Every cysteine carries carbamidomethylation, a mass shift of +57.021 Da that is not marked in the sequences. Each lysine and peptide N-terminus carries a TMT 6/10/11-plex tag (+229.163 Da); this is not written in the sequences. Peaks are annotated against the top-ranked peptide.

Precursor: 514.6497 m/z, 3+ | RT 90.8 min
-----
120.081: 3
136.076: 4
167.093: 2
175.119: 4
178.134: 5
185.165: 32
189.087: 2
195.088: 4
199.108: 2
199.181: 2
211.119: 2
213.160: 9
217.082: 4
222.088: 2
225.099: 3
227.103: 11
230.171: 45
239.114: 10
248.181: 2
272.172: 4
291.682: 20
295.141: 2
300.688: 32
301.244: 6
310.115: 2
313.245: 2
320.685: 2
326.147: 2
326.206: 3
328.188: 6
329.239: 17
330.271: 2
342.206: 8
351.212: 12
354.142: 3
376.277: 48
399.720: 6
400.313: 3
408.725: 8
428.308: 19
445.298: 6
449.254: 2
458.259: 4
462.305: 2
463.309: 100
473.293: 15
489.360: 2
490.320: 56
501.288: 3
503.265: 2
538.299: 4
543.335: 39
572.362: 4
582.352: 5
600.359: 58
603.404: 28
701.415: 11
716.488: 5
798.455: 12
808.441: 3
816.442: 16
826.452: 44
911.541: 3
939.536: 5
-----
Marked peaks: y1+ (376.277); y2+ (490.320); y3+ (603.404); y4+ (716.488); b1+ (329.239); b2+ (428.308); b3+ (543.335); b4+ (600.359); b6+ (826.452); b7+ (939.536); y2-NH3+ (473.293); b6-H2O+ (808.441); a1+ (301.244); a2+ (400.313); a4+ (572.362); a6+ (798.455); a7+ (911.541); PE-CO internal (199.108); PE internal (227.103); intact tag (230.171)
Sequence: VVN[Deamidated]GPEILNK 99%
Mods: deamidation on N3
Precursor error: +2.7 ppm
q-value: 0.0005
Protein's organism: Mus musculus
Observed mass: 1540.927 Da
Residues the ladder does not order: P5-E6

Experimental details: Species: Mus musculus. Experimental condition: material: spinal cord, Triton X-100 insoluble fraction; extract: 0.5% Triton X-100 insoluble fraction. Protein digestion was performed with trypsin. Which instrument? Orbitrap Fusion Lumos.